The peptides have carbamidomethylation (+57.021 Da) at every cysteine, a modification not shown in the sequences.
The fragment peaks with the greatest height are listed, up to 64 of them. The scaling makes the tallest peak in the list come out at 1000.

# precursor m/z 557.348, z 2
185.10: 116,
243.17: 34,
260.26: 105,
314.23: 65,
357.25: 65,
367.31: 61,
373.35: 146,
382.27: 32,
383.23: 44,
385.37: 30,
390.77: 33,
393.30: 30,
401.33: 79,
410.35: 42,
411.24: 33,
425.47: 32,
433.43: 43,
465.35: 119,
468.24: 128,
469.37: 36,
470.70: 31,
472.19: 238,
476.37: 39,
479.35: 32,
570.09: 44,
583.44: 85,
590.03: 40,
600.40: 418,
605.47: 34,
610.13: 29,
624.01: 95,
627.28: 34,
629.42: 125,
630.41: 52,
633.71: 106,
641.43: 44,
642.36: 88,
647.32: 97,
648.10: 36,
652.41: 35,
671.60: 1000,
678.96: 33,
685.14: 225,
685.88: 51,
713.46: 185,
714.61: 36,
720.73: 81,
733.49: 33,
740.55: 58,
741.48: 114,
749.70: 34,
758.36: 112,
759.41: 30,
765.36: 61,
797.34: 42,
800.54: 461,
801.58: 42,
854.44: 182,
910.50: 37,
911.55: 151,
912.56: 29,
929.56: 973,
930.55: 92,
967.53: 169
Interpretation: AIESLQVIIK
Est. probability: 99%
Modified residues: none
Formula: C51H92N12O15
Monoisotopic mass: 1112.6805 Da
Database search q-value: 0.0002
Protein: Adventurous gliding motility protein U (B9G79_11430, A0A1Z3N9J3)
Organism: Bdellovibrio bacteriovorus
Neutral mass: 1112.681 Da
Residues the ladder does not order: A1-I2
Peak labels:
mz,ion
185.10,b2
243.17,y2-NH3
260.26,y2
314.23,b3
357.25,y6++
373.35,y3
383.23,b4-H2O
465.35,y8++
472.19,y4
583.44,y5-NH3
600.40,y5
642.36,b6
713.46,y6
714.61,y6 M+1
741.48,b7
800.54,y7
801.58,y7 M+1
854.44,b8
911.55,y8-H2O
929.56,y8
930.55,y8 M+1
967.53,b9

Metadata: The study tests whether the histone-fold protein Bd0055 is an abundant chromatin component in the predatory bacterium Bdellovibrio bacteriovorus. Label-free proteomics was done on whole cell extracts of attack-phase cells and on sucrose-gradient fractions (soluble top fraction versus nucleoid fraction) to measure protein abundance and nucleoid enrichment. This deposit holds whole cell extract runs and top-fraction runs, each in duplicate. Experimental condition: organism: Bdellovibrio bacteriovorus; material: cells; extract: sucrose gradient top fraction (soluble cytosolic proteins); method: LTQ Orbitrap Velos, CID, 120 min stepped gradient. Proteins were proteolysed with trypsin. Fragmentation by CID. Fragment tolerance: 0.5 m/z.